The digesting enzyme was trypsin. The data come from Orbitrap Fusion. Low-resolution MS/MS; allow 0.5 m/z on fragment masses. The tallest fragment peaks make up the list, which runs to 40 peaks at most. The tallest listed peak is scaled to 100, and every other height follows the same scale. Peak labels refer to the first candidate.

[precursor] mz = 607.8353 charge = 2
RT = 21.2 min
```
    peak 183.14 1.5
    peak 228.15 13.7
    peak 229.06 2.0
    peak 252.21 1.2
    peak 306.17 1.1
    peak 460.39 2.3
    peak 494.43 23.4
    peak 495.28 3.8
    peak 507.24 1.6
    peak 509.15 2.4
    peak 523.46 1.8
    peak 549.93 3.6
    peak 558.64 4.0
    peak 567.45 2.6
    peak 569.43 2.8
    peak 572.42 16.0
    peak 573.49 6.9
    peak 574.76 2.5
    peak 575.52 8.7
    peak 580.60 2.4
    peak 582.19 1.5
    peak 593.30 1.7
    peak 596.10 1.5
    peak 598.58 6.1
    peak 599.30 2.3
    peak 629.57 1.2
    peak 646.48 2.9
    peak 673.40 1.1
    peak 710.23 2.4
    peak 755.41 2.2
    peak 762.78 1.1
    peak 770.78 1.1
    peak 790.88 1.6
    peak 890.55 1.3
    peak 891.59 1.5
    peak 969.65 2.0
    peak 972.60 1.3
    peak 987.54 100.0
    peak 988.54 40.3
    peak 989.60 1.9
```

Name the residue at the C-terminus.
K = lysine.

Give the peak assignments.
ion	m/z
y4	460.39
y5 +D	575.52
y6 +A	646.48
y9 +PED	987.54
y9 2+	494.43
y10 2+ +K	558.64
b2 +VK	228.15
b5 +PED	569.43
b7 +AD	755.41
y9 13C	988.54

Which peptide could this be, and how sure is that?
1. VKPEDADSIIK: high, 99%

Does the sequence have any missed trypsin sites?
Missed sites: 0.